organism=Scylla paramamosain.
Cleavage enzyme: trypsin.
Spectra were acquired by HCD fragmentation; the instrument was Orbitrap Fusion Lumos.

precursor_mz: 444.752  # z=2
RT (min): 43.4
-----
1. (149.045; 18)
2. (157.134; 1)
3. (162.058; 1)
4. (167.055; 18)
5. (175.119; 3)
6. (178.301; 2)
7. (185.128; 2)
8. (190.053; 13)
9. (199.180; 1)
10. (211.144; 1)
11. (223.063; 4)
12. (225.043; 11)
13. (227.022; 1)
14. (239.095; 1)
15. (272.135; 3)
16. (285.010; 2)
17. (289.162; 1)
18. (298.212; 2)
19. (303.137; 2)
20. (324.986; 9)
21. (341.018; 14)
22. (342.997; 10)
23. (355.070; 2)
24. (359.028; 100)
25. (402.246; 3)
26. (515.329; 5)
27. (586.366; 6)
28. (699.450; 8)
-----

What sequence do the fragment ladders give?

At charge 2+, a precursor m/z of 444.752 gives a neutral mass of 887.489 Da.

y ladder (C-terminus first), start = water + proton (19.018):
y1 175.119: +156.101 = R
y2 289.162: +114.043 = N
y3 402.246: +113.084 = L/I
y4 515.329: +113.083 = L/I
y5 586.366: +71.037 = A
y6 699.450: +113.084 = L/I
MH+ exceeds the last y ion by 189.05, corresponding to M(+15.99) with the terminal +42.01

b ladder from the N-terminus, baseline proton = 1.007:
b1 190.053: +189.046 = M(+15.99) with the terminal +42.01
b2 303.137: +113.084 = L/I

Peptide: [Acetyl]-M[Oxidation]LALINR | calculated mass: 887.490 Da. The steps do not tell L from I, so the letters chosen there are not shown by the ladders.

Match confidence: high
Ion assignments: 162.06 (a1), 175.12 (y1), 190.05 (b1), 272.14 (y2-17), 289.16 (y2), 303.14 (b2), 402.25 (y3), 515.33 (y4), 586.37 (y5), 699.45 (y6)